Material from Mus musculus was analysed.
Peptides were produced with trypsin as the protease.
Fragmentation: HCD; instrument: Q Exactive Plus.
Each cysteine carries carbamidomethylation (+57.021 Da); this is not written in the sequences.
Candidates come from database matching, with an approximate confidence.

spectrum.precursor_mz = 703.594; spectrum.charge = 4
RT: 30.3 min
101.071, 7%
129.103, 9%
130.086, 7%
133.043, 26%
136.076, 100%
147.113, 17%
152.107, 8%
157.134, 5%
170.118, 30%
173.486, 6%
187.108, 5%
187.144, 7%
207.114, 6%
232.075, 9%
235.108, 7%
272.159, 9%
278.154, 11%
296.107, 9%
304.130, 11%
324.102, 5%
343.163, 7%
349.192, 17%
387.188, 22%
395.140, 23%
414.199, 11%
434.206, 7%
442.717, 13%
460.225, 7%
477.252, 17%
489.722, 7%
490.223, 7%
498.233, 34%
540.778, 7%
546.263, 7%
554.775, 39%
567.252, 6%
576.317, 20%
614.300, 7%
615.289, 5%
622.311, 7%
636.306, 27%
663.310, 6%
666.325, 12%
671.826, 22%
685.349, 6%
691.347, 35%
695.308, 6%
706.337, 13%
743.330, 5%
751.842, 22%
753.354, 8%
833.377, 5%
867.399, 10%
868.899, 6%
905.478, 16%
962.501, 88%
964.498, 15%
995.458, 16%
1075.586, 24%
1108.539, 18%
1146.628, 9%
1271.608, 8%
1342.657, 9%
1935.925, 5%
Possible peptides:
1) KDHADVSNQLYACYAIGK[hydroxyisobutyryl]DVQAMK | 90%
Mods: hydroxyisobutyrylation on K18
Molecular formula: C121H191N33O40S2
Calculated mass: 2810.3367 Da
Share of listed intensity explained: 84%
Bond coverage: 19 of 23
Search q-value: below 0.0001
Observed mass: 2810.347 Da
Order not shown by the fragments: K1-D5
Identified fragments:
101.07  Q immonium
129.10  y1-18
130.09  y1-17
133.04  C(cam) immonium
136.08  Y immonium
147.11  y1
187.11  int VS
207.11  int YA-28
232.08  int AC
235.11  int YA
272.16  int GK[hydroxyisobutyryl]
278.15  y2
296.11  int CY-28
324.10  int CY
343.16  int DVQ
349.19  y3
387.19  int GK[hydroxyisobutyryl]D
395.14  int YAC
414.20  int DVQA
434.21  b8^2+
460.23  y4-17
477.25  y4
489.72  b9-17^2+
490.22  b9-17^2+ iso1
498.23  b9^2+
546.26  b10-17^2+
554.78  b10^2+
567.25  b5
576.32  y5
636.31  b11^2+
663.31  b12-17^2+
666.33  b6
671.83  b12^2+
691.35  y6
743.33  b13-17^2+
751.84  b13^2+
753.35  b7
833.38  b14^2+
867.40  b8
868.90  b15^2+
905.48  y7
962.50  y8
995.46  b9
1075.59  y9
1108.54  b10
1146.63  y10
1271.61  b11
1342.66  b12